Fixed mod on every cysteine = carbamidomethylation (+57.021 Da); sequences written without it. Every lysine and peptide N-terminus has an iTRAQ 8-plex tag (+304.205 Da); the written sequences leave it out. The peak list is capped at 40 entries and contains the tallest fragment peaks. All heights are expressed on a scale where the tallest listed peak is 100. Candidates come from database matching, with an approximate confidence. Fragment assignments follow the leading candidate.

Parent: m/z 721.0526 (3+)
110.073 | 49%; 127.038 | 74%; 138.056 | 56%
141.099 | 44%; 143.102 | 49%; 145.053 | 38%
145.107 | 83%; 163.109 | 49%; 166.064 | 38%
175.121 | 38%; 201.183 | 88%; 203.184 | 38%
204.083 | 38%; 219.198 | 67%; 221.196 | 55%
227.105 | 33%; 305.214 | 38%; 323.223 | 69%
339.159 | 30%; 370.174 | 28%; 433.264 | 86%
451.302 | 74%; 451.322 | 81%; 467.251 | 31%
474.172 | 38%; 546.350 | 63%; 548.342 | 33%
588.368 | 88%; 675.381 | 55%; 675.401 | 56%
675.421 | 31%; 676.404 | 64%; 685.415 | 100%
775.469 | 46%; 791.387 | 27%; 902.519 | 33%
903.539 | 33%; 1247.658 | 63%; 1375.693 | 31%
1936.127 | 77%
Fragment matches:
imm H: 110.073
b1+: 433.264
y1+: 451.322
b2+: 546.350
y2+: 588.368
b3+: 675.401
y3+: 685.415
b5+: 902.519
b8+: 1247.658
b9+: 1375.693
Interpretation: QIEVQTEDQTPHK (0.99)
Mods: only the fixed ones
Calculated mass: 2160.1636 Da
Explained intensity: 31%
Measured neutral mass: 2160.136 Da
Order taken from the database: V4-Q5, T6-D8

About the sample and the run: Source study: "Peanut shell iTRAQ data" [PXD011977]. The sample originates from Arachis hypogaea. The sample: run type: fraction series; material: shell; extract: high-pH reversed-phase peptide fraction; itraq channels: mixed treatment conditions. The enzyme used for digestion was trypsin. Data acquired on TripleTOF 5600.